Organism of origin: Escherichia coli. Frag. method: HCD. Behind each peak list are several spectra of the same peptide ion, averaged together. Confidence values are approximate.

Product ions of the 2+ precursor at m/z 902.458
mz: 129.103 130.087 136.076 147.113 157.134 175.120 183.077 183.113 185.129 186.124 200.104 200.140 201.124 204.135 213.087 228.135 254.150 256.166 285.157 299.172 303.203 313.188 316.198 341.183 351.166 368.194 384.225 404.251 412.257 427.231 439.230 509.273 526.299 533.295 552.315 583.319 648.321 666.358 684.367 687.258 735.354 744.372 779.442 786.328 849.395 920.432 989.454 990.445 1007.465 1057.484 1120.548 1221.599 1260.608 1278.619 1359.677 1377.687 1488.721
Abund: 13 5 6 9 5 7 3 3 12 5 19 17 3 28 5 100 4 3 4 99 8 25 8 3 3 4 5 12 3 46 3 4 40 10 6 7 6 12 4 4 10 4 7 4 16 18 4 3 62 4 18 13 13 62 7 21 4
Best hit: (carb)-AIAQVGTISANSDETVGK
Certainty: high, 99%
Close rivals: -
Mods: carbamylation on the N-terminus
Elemental formula: C74H126N22O30
Share of listed intensity explained: 91%
Bond coverage: 16 of 17
Protein: Chaperonin GroEL (groEL, P0A6F5)
Residues: 143-160
Taxon: Escherichia coli
Order taken from the database: A1-I2
Fragment matches:
  228.135 b2
  299.172 b3
  1007.465 y10
  1278.619 y13
  427.231 b4
  526.299 b5
  204.135 y2
  313.188 internal-IAQ
  1377.687 y14
  200.104 internal-AQ
  1120.548 y11
  920.432 y9
  200.140 a2
  849.395 y8
  1260.608 y13-H2O
  129.103 y1-H2O
  1221.599 y12
  185.129 internal-IA
  404.251 y4
  666.358 b7-H2O
  533.295 y5
  735.354 y7
  147.113 y1
  303.203 y3
  583.319 b6
  779.442 b8-H2O
  1359.677 y14-H2O
  648.321 y6
  157.134 internal-IA-CO
  186.124 y2-H2O
  130.087 y1-NH3
  1488.721 y15-NH3
  744.372 y15-H2O²⁺
  509.273 b5-NH3
  285.157 internal-QVG
  989.454 y10-H2O
  684.367 b7
  412.257 internal-IAQV
  990.445 y10-NH3
  201.124 internal-IS
  183.113 internal-IS-H2O